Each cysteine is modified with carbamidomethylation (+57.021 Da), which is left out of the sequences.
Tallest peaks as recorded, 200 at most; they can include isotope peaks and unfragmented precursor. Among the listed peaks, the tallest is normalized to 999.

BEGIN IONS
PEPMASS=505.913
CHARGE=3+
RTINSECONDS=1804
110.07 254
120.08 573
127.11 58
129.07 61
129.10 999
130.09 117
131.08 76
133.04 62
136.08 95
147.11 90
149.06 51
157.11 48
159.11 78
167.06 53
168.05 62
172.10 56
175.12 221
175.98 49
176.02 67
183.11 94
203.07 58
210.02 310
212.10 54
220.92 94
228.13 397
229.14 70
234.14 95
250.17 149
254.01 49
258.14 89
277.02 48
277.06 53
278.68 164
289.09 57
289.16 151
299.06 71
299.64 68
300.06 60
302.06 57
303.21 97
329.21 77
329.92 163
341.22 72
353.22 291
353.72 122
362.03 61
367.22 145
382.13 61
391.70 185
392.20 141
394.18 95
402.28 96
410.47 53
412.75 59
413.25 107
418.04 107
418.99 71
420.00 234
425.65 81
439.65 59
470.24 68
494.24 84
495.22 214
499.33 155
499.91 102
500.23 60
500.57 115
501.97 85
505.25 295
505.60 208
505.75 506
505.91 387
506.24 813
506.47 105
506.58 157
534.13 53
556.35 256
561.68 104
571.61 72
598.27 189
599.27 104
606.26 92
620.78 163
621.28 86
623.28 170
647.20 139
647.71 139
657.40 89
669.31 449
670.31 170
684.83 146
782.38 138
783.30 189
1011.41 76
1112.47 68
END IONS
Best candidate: FKKTEVCQTCSK
Probability: 99%
Also possible: none found
Modifications: only the fixed ones
Formula: C63H106N18O21S2
Theoretical neutral mass: 1514.7221 Da
Bonds covered: 10 of 11
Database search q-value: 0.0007
Protein's organism: Homo sapiens
Explained peaks:
120.08: immonium F
129.10: y1-H2O
130.09: y1-NH3
133.04: immonium C(cam)
147.11: y1
234.14: y2
367.22: b6 2+
394.18: y3
495.22: y4
499.91: parent-H2O 3+
500.23: parent-NH3 3+
505.91: parent 3+
606.26: y5-NH3
620.78: y10 2+
621.28: y10 2+ M+1
623.28: y5
684.83: y11 2+
783.30: y6
1011.41: y8
1112.47: y9

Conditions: Species listed for the study: Homo sapiens and Mus musculus. The protease here was trypsin. Data were collected on Q Exactive.